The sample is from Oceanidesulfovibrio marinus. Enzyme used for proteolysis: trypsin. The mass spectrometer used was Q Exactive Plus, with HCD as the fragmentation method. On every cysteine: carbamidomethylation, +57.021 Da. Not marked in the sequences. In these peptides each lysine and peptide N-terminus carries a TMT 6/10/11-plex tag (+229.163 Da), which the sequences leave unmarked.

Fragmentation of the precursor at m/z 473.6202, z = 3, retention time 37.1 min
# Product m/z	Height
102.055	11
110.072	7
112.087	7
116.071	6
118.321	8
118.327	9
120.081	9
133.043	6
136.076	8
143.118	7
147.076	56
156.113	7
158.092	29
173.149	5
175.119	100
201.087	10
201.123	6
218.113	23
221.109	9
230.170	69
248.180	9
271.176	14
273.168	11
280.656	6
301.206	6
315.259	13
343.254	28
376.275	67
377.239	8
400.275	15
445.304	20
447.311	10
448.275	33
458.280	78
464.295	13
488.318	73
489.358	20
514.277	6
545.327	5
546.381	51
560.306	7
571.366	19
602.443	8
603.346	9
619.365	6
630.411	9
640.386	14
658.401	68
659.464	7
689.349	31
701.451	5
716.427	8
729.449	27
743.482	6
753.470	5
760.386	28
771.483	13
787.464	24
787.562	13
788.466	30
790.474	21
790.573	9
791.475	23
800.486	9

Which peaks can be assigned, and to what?
376.275 y1 +K, 489.358 y2 +I, 546.381 y3 +G, 659.464 y4 +L, 301.206 b1 +A, 400.275 b2 +V, 560.306 b3 +C, 689.349 b4 +E, 760.386 b5 +A, 102.055 immonium E, 133.043 immonium C(cam), 230.170 intact tag

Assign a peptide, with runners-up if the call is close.
AVCEALGIK [0.99]

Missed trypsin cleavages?
No missed cleavages.

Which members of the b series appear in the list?
b1, b2, b3, b4 and b5.

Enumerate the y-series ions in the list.
y1, y2, y3 and y4.